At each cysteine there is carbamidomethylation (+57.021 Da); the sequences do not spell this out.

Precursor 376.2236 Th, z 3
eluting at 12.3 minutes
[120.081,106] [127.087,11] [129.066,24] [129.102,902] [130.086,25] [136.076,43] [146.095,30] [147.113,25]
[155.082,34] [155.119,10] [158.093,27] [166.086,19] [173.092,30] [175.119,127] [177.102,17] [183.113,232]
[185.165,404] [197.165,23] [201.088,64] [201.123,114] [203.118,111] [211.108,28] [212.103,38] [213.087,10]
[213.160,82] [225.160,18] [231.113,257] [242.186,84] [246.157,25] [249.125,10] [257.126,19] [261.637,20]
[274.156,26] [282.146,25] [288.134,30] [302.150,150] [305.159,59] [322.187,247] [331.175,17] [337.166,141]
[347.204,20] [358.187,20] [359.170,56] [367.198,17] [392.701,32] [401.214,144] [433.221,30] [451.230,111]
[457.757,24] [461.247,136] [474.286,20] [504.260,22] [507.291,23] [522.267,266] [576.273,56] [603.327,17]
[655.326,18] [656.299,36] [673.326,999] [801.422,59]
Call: LVLKPDNTAR
Confidence in the match: 0.99
PTMs: none
Molecular formula: C49H87N15O15
Calculated mass: 1125.6506 Da
Precursor mass error: -1.4 ppm
Bond coverage: 9 of 9
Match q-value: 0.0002
Neutral mass: 1125.649 Da
Order not fixed by the main ion series: none
Peak assignments: y6 (673.326), a2 (185.165), y7(2+) (401.214), y6(2+) (337.166), y4 (461.247), y1 (175.119), internal LK (242.186), b2 (213.160), y7 (801.422), y5 (576.273), y6-17 (656.299), internal TA-18 (155.082), y7-17(2+) (392.701), internal TA (173.092), y1-17 (158.093), y2 (246.157), y8(2+) (457.757), y9(2+) (507.291), y3 (347.204), internal PD (213.087)

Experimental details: Digestion: trypsin. How were the ions fragmented? By HCD.